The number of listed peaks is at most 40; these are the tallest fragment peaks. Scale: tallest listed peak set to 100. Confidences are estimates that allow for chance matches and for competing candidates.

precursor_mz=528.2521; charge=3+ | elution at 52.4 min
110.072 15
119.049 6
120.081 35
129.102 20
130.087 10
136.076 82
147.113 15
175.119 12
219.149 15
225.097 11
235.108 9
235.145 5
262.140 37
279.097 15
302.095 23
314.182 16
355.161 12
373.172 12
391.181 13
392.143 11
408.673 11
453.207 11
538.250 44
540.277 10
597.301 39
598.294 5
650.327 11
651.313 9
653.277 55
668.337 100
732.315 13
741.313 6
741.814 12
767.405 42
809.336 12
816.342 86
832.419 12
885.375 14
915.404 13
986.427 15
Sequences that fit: {"KGQPEGAVYDFEDK": "99%"}
Mods: none; Calculated mass: 1581.7311 Da; Intensity explained: 78%; Order not shown by the fragments: K1-Q3, P4-E5
What each peak is:
110.072 15 ?
119.049 6 ?
120.081 35 immonium F
129.102 20 y1-18
130.087 10 y1-17
136.076 82 immonium Y
147.113 15 y1
175.119 12 ?
219.149 15 ?
225.097 11 ?
235.108 9 ?
235.145 5 ?
262.140 37 y2
279.097 15 internal YD
302.095 23 ?
314.182 16 b3
355.161 12 internal QPE
373.172 12 y3-18
391.181 13 y3
392.143 11 internal DFE
408.673 11 y6^2+
453.207 11 ?
538.250 44 y4
540.277 10 b5
597.301 39 b6
598.294 5 ?
650.327 11 b7-18
651.313 9 b7-17
653.277 55 y5
668.337 100 b7
732.315 13 ?
741.313 6 ?
741.814 12 ?
767.405 42 b8
809.336 12 ?
816.342 86 y6
832.419 12 ?
885.375 14 ?
915.404 13 y7
986.427 15 ?

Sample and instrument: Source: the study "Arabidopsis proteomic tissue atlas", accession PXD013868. Sample species: Arabidopsis thaliana. The sample: strain: Columbia-0; genotype: wild type. Digestion: trypsin. The instrument was Q Exactive HF, and the fragmentation method was HCD.